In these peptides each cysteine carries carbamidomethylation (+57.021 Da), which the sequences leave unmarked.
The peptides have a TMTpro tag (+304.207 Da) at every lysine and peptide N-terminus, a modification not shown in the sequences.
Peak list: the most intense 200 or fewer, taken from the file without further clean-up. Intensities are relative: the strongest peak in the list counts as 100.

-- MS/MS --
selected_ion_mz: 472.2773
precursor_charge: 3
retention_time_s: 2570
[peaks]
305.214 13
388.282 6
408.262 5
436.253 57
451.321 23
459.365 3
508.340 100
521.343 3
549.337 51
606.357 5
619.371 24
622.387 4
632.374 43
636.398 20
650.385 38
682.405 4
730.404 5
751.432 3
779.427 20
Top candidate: MLTEQGK
Conf.: very high
Mods: only the fixed ones; Theoretical neutral mass: 1413.8147 Da; Precursor error: -3.3 ppm; Bond coverage: 6 of 6; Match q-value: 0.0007; Species: Homo sapiens; Measured neutral mass: 1413.810 Da; Order not fixed by the main ion series: none
Annotation:
| m/z | ion |
|---|---|
| 451.321 | y1+ |
| 508.340 | y2+ |
| 636.398 | y3+ |
| 436.253 | b1+ |
| 549.337 | b2+ |
| 650.385 | b3+ |
| 779.427 | b4+ |
| 619.371 | y3-NH3+ |
| 632.374 | b3-H2O+ |
| 408.262 | a1+ |
| 521.343 | a2+ |
| 622.387 | a3+ |
| 751.432 | a4+ |
| 305.214 | cleaved tag |

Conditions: This one is from Homo sapiens. The digest was prepared with trypsin. The mass spectrometer used for acquisition was Q Exactive.